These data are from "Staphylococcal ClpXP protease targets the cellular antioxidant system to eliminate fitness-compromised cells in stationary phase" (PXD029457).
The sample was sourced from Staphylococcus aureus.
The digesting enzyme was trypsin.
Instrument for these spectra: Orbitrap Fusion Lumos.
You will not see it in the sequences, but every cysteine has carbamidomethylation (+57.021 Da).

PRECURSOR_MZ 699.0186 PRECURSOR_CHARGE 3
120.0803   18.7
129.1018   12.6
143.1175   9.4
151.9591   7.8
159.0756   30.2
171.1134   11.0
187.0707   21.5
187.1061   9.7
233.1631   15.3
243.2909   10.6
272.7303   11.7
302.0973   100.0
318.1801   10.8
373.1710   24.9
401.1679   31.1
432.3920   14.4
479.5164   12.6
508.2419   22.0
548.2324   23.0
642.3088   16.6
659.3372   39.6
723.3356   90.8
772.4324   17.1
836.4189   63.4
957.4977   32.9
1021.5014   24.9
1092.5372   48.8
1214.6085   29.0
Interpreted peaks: [(508.24, "y4"), (723.34, "y6"), (836.42, "y7"), (1021.50, "y9"), (1092.54, "y10"), (187.07, "b2"), (302.10, "b3"), (401.17, "b4"), (548.23, "b5"), (129.10, "y1-H2O"), (659.34, "y6-CH4SO"), (957.50, "y9-CH4SO"), (159.08, "a2"), (373.17, "a4"), (143.12, "internal-IG-CO"), (171.11, "internal-IG"), (187.11, "internal-VS"), (318.18, "internal-FIG"), (120.08, "F immonium")]
Top candidate: DADVFIGVSVANALSQDM[Oxidation]VK (prob. 0.90)
Modified residues: oxidation on M18 | Calculated mass: 2094.0303 Da | Observed mass: 2094.034 Da | Order not shown by the fragments: D1-A2, I6-V10, N12-A13, S15-Q16, D17-K20